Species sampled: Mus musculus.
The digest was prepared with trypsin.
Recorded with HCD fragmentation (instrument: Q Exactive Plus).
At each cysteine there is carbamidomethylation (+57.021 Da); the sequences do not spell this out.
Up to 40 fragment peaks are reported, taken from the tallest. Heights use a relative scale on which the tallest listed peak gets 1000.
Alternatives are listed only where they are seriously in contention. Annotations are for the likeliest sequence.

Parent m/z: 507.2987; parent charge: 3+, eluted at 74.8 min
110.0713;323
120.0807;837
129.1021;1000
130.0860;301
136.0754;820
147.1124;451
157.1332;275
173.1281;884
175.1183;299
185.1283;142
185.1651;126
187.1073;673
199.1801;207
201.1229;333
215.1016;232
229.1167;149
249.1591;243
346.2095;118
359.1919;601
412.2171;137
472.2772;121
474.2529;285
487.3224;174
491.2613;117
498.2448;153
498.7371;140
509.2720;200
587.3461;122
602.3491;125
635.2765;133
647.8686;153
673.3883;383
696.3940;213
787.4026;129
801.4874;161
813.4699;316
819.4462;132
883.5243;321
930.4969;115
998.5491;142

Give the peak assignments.
129.1021 → y1-H2O
130.0860 → y1-NH3
147.1124 → y1
412.2171 → internal PAKD
487.3224 → y4
491.2613 → y9-NH3(2+)
509.2720 → internal PPAKD
602.3491 → y5
647.8686 → y12(2+)
673.3883 → y6
696.3940 → y13(2+)
883.5243 → y8
998.5491 → y9

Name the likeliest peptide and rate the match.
{"KPPAKDPLADLNIK": "99%"}

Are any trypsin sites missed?
Count: 1. Location: after K5.

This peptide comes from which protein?
Clathrin coat assembly protein AP180 (Snap91, Q61548), residues 885 to 898.